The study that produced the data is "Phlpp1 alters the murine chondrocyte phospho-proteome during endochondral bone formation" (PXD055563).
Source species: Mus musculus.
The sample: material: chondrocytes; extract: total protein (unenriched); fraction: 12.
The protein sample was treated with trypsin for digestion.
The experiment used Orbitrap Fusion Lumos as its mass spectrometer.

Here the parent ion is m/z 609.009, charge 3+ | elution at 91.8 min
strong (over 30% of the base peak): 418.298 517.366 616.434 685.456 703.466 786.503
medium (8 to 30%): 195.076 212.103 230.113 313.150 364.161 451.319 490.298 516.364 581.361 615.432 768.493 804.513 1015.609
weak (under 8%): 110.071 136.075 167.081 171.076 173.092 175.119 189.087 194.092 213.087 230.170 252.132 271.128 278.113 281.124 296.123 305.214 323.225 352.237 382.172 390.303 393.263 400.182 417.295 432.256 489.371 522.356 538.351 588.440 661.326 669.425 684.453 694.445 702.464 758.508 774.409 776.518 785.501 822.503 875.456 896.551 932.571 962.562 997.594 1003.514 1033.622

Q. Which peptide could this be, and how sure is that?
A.
- [+304.2071]-LYLQQTLNDTVGR 99%

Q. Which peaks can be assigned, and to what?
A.
175.12,y1
432.26,y4
661.33,y6
774.41,y7
875.46,y8
1003.51,y9
418.30,b1
581.36,b2
694.45,b3
822.50,b4
390.30,a1
136.08,imm. Y
305.21,tag ion

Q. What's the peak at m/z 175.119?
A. Peak at m/z 175.119, assigned y1: the last residue (R), charge 1+.

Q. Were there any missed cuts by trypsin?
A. No missed cleavages.

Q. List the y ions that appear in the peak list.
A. y1, y4, y6, y7, y8 and y9.

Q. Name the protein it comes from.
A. Hypoxia-inducible factor 1-alpha inhibitor (Hif1an, Q8BLR9), residues 144 to 156.